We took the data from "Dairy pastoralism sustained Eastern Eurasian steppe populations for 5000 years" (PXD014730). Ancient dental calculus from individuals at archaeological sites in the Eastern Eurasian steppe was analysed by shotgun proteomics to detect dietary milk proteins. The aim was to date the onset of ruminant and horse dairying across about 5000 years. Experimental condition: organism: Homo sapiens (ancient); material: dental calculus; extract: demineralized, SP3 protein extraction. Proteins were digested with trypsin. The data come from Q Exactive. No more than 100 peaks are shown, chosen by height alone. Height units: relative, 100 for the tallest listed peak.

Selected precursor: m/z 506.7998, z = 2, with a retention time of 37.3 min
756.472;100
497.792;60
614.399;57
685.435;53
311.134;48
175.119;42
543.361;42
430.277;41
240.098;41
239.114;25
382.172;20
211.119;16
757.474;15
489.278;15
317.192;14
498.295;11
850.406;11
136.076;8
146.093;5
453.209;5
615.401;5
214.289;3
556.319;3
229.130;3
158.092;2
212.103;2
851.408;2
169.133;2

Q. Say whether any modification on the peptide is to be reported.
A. None to report.

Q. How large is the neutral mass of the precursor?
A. It is 1011.585 Da, since (m/z − 1.00728) × 2 gives that value.

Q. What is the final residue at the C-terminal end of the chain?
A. R, arginine.

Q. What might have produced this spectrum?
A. QQAAAIIAAR
Match confidence: 0.99

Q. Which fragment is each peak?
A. 175.119 = y1+ | 317.192 = y3+ | 430.277 = y4+ | 543.361 = y5+ | 614.399 = y6+ | 685.435 = y7+ | 756.472 = y8+ | 158.092 = y1-NH3+ | 239.114 = b2-H2O+ | 240.098 = b2-NH3+ | 311.134 = b3-NH3+ | 382.172 = b4-NH3+ | 453.209 = b5-NH3+ | 229.130 = a2+ | 497.792 = parent-H2O++ | 498.295 = parent-H2O++ isotope | 615.401 = y6+ isotope | 757.474 = y8+ isotope

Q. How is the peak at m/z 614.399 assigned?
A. m/z 614.399 represents y6+, namely the last 6 residues (AIIAAR), charge 1+.